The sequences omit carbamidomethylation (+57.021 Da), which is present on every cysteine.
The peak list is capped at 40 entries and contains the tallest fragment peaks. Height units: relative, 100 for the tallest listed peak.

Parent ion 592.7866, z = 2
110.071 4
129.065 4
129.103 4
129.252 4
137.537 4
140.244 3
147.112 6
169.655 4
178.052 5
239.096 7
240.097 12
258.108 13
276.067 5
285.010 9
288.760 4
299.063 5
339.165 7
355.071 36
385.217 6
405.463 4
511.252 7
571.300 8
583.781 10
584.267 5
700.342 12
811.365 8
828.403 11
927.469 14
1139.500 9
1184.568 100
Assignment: EQVQEWTHK
Conf.: very high, 99%
Modifications: none
Elemental formula: C52H77N15O17
Calculated mass: 1183.5622 Da
Precursor mass error: -3.0 ppm
Intensity explained: 66%
Bond coverage: 6 of 8
Taxon: Drosophila melanogaster
Precursor neutral mass: 1183.559 Da
Residues the ladder does not order: E1-Q2, T7-H8
Assignments:
y1: 147.112
y3: 385.217
y4: 571.300
y5: 700.342
y6: 828.403
y7: 927.469
b2: 258.108
y1-H2O: 129.103
y6-NH3: 811.365
b2-H2O: 240.097
b3-H2O: 339.165
parent-H2O^2: 583.781
parent-NH3^2: 584.267
parent: 1184.568
imm H: 110.071

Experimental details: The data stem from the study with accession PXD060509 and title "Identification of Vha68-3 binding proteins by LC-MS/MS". Taxon: Drosophila melanogaster. Sample conditions: strain: S2 cell line; material: cells; extract: anti-HA immunoprecipitate, in-gel digest. For digestion, trypsin was used. The mass spectrometer used for acquisition was Orbitrap Fusion Lumos. Charge deconvolution was applied to those fragments whose charge was readable.